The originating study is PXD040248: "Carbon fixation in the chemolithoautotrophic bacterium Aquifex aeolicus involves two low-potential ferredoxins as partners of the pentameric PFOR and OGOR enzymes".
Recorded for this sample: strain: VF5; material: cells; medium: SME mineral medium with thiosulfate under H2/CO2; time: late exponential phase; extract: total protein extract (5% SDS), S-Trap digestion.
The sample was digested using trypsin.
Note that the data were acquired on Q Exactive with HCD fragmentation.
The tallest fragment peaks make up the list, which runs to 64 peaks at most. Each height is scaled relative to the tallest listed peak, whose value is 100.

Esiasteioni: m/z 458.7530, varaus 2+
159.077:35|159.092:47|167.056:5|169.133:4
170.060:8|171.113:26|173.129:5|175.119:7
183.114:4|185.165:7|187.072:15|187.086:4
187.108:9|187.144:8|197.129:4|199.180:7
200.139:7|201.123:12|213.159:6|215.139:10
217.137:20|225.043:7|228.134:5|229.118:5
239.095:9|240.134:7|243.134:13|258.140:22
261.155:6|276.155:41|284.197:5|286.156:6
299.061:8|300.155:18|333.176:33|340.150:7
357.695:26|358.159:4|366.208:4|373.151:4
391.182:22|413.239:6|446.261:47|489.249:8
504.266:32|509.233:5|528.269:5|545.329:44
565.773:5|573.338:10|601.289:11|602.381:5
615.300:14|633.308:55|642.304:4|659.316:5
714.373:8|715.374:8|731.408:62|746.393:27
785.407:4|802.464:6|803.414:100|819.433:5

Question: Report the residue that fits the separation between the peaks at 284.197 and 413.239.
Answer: That is a gap of 129.042, so it matches glutamate (E) (residue mass 129.043).

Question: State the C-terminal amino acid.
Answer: Lysine, symbol K.

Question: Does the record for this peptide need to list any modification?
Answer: No, there is none to report.

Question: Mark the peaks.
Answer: 276.155 y_2, 391.182 y_3, 504.266 y_4, 633.308 y_5, 746.393 y_6, 803.414 y_7, 171.113 b_2, 284.197 b_3, 413.239 b_4, 615.300 y_5-H2O, 785.407 y_7-H2O, 300.155 GIE internal, 340.150 EID-H2O internal, 358.159 EID internal

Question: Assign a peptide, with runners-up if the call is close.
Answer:
  LGIEIDEK, 0.99

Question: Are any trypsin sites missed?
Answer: No, none.

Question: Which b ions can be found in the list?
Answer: b2, b3 and b4.